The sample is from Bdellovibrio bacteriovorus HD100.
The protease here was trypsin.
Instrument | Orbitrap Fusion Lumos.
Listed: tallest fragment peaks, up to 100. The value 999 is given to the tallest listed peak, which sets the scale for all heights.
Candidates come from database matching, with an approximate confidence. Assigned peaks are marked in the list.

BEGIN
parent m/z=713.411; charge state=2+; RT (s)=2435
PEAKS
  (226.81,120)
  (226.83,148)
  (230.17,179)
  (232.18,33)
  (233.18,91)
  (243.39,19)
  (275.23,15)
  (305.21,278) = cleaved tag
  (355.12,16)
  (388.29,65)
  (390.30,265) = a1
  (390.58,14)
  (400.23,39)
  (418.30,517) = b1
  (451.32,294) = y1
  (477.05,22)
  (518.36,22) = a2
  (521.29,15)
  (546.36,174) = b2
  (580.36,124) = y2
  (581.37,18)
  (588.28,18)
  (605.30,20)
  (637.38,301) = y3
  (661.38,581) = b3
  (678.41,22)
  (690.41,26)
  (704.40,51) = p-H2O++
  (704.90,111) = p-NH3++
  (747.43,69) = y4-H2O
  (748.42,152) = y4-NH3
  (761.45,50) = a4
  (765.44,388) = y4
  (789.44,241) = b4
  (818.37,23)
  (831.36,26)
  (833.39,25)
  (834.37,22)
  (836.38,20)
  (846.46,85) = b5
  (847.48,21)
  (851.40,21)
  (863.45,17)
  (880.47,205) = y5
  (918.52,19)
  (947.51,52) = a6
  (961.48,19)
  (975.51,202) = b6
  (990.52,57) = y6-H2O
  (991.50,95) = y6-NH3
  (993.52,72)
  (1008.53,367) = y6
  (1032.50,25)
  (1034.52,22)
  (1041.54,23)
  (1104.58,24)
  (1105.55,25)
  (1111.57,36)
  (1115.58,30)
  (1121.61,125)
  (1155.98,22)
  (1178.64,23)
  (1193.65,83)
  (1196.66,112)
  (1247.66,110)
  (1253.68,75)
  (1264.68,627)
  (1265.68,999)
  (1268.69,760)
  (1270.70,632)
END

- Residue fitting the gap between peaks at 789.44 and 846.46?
  The gap is 57.02, which matches glycine (G), residue mass 57.02.

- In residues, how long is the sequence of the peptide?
  It contains 7 residues.

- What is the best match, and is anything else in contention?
  [+304.2071]-IQDQGEK[+304.2071] [0.99]

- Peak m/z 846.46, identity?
  At m/z 846.46: b5, corresponding to the first 5 residues (IQDQG), charge 1+.

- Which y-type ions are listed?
  y1, y2, y3, y4, y5 and y6.